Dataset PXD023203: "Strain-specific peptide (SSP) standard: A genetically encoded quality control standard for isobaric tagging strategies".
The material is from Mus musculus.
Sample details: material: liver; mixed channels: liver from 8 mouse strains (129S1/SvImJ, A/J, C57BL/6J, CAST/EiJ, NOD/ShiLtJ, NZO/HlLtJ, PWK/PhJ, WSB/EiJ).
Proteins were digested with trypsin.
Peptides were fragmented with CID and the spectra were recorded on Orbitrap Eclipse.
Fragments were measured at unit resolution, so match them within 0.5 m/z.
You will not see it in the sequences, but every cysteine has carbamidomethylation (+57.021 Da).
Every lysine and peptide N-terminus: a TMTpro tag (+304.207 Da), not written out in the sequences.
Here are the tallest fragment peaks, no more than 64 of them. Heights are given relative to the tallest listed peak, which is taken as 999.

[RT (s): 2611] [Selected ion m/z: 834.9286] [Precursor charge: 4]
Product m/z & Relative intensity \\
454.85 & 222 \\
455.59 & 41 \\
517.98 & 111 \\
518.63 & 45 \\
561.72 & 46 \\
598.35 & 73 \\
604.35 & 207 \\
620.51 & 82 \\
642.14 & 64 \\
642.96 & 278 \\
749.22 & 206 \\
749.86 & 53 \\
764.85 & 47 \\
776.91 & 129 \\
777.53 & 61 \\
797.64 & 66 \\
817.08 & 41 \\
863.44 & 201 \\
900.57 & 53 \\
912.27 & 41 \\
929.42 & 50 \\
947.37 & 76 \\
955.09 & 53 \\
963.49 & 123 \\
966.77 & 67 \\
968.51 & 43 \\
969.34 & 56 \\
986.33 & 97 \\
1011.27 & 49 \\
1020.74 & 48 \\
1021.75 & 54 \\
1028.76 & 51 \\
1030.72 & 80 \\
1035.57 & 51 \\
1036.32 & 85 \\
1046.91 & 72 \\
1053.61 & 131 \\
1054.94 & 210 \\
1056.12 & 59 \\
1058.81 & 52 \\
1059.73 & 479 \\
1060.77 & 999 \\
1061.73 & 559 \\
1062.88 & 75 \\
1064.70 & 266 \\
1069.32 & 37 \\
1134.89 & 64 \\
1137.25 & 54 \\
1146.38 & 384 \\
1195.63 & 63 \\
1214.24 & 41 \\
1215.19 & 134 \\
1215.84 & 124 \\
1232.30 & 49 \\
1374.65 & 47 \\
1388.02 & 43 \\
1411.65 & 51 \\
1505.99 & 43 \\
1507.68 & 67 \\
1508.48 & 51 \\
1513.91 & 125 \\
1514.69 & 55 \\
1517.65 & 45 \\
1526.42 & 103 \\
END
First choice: EGEEPTVYSDDEEPKDETARK
Conf.: 99%
PTMs: only the fixed ones
Molecular formula: C124[13C]21H229N29[15N]6O53
Calculated monoisotopic mass: 3335.6827 Da
Precursor mass error: +0.8 ppm
Protein: Membrane-associated progesterone receptor component 1 (Pgrmc1, O55022)
Residues: 173-193
Organism: Mus musculus
Precursor neutral mass: 3335.685 Da
Stretches of unproven order: E1-E4, P5-T6, S9-D10, P14-D16, E17-K21
Annotated peaks:
mz,ion
454.85,y5++
604.35,y10+++
642.96,y11+++
749.22,b4
776.91,y8++
863.44,y17+++
929.42,b6-H2O
947.37,b6
963.49,y11++
1064.70,y13++
1146.38,y14++
1195.63,y15++
1215.19,b16++
1411.65,b10
1526.42,b11